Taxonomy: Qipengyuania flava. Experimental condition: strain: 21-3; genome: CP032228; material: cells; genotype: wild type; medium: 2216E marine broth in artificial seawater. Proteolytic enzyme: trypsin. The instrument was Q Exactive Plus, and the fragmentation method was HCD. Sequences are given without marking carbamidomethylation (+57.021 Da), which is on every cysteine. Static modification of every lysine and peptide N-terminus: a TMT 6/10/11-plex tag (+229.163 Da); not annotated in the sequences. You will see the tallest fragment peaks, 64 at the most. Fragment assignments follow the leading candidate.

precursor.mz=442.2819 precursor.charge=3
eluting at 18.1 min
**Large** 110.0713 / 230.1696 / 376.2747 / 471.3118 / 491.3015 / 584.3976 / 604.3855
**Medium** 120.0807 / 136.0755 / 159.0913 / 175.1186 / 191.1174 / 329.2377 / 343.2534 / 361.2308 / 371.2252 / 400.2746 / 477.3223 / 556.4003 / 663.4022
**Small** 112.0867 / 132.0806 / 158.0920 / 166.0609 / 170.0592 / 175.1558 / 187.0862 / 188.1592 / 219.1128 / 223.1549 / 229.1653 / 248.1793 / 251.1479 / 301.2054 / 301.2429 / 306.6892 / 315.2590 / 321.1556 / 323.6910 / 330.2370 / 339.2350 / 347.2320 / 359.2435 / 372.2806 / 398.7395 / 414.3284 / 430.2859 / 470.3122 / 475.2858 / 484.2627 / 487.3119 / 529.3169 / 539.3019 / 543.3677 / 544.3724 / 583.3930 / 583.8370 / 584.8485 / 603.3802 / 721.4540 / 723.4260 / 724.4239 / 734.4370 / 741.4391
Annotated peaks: 376.2747 is y1 +K | 491.3015 is y2 +D | 604.3855 is y3 +L | 741.4391 is y4 +H | 371.2252 is y4^2+ | 329.2377 is b1 +V | 400.2746 is b2 +A | 471.3118 is b3 +A | 584.3976 is b4 +L | 721.4540 is b5 +H | 361.2308 is b5^2+ | 475.2858 is b7^2+ +LD | 723.4260 is y4-H2O | 724.4239 is y4-NH3 | 301.2429 is a1 | 372.2806 is a2 | 556.4003 is a4 | 223.1549 is LH-CO internal | 251.1479 is LH internal | 110.0713 is imm(H) | 230.1696 is intact tag
Proposed peptide: VAALHLDK 99%
Modified residues: only the fixed ones; Elemental formula: C55[13C]8H107N13[15N]2O15; Monoisotopic mass: 1323.8280 Da; Bond coverage: 7 of 7; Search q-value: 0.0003; Species: Qipengyuania flava; Neutral mass: 1323.824 Da; Stretches of unproven order: none